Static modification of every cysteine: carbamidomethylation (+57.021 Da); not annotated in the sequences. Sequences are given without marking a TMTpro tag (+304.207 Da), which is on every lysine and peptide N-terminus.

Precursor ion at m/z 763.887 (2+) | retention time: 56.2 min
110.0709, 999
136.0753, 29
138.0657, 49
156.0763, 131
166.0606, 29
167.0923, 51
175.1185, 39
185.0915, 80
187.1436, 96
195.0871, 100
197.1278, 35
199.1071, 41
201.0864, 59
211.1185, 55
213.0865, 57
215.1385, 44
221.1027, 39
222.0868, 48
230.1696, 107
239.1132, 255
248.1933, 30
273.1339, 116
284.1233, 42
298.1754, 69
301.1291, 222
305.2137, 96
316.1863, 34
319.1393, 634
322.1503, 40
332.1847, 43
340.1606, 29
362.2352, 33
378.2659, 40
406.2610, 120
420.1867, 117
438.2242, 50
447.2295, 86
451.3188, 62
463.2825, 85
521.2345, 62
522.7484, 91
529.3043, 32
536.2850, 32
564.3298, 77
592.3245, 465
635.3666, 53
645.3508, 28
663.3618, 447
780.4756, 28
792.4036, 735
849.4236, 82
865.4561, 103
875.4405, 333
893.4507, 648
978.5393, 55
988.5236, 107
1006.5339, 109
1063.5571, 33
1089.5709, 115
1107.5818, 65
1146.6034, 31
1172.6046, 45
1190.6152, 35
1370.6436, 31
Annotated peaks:
110.0709,imm(H)
136.0753,imm(Y)
187.1436,internal-TI-CO
197.1278,internal-TI-H2O
201.0864,internal-EA
211.1185,internal-TH-CO
215.1385,internal-TI
221.1027,internal-TH-H2O
239.1132,internal-TH
298.1754,internal-TIT-H2O
301.1291,y(2)-H2O
305.2137,intact tag
316.1863,internal-TIT
319.1393,y(2)
322.1503,internal-TTH-H2O
340.1606,internal-TTH
378.2659,a(1)
406.2610,b(1)
420.1867,y(3)
463.2825,b(2)
521.2345,y(4)
564.3298,a(3)
592.3245,b(3)
635.3666,a(4)
645.3508,b(4)-H2O
663.3618,b(4)
792.4036,b(5)
865.4561,a(6)
875.4405,b(6)-H2O
893.4507,b(6)
978.5393,a(7)
988.5236,b(7)-H2O
1006.5339,b(7)
1089.5709,b(8)-H2O
1107.5818,b(8)
1190.6152,b(9)-H2O
Possible sequences:
#1 TGEAETITTHY - high
PTMs: only the fixed ones
Formula: C60[13C]7H104N14[15N]2O24
Theoretical neutral mass: 1525.7585 Da
Share of listed intensity explained: 80%
Backbone bonds with an ion: 9 of 10
Residues the ladder does not order: H10-Y11

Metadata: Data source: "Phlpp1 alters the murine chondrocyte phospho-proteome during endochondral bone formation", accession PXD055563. Sampled organism(s): Mus musculus. Protein cleavage by trypsin. Source instrument: Orbitrap Fusion Lumos.